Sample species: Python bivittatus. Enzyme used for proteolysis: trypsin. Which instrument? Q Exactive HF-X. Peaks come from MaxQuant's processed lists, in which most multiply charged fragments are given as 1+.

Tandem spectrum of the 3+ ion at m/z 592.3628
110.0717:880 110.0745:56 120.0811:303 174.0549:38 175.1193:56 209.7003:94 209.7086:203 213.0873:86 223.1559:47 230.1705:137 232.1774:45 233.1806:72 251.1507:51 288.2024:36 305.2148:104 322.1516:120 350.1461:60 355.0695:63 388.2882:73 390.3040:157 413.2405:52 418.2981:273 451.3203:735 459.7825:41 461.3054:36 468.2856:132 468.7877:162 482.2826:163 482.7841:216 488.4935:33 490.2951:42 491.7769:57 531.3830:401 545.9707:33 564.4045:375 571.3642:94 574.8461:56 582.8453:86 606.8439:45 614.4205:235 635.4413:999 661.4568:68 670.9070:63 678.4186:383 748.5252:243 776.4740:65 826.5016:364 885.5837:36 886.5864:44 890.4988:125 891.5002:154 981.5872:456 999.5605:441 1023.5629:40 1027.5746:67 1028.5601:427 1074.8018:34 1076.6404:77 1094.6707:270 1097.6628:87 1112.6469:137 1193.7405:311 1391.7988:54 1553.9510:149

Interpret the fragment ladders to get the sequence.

Neutral precursor mass: 1774.067 Da, from m/z 592.3628 at charge 3+.

y ladder (C-terminus first), start = water + proton (19.018):
y1 451.3203: +432.3025 = K(+304.21)
y2 564.4045: +113.0842 = L/I
y3 635.4413: +71.0368 = A
y4 748.5252: +113.0839 = L/I
y5 885.5837: +137.0585 = H
y7 1097.6628: +212.0791 = possibly D + P (order not shown)
What is left from the last y ion to MH+: 677.41 = a stretch that the mass alone does not identify

The b ladder begins at 1.007 (a proton) and is read from the N-terminus:
b1 418.2981: +417.2908 = L/I with the terminal +304.21
b2 531.3830: +113.0849 = L/I
b3 678.4186: +147.0356 = M(+15.99)
b5 890.4988: +212.0802 = possibly D + P (order not shown)

Result: (+304.21)-LLM(+15.99)[212.0802]HLALK(+304.21), incomplete where a mass is shown. I and L are not distinguished.

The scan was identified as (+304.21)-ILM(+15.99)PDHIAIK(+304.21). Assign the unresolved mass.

212.0802 = PD (calculated 212.080)
Its calculated mass is 1774.067 Da, and the precursor gives 1774.067.

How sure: 0.99
Peak labels: 635.4413 [y3], 110.0717 [immonium H], 451.3203 [y1], 531.3830 [b2], 678.4186 [b3], 564.4045 [y2], 826.5016 [b5-CH4SO], 418.2981 [b1], 748.5252 [y4], 614.4205 [b3-CH4SO], 390.3040 [a1], 890.4988 [b5], 305.2148 [tag ion], 1097.6628 [y7], 213.0873 [internal PD], 1076.6404 [b7-CH4SO], 350.1461 [internal PDH], 251.1507 [internal HI], 223.1559 [internal HI-CO], 885.5837 [y5]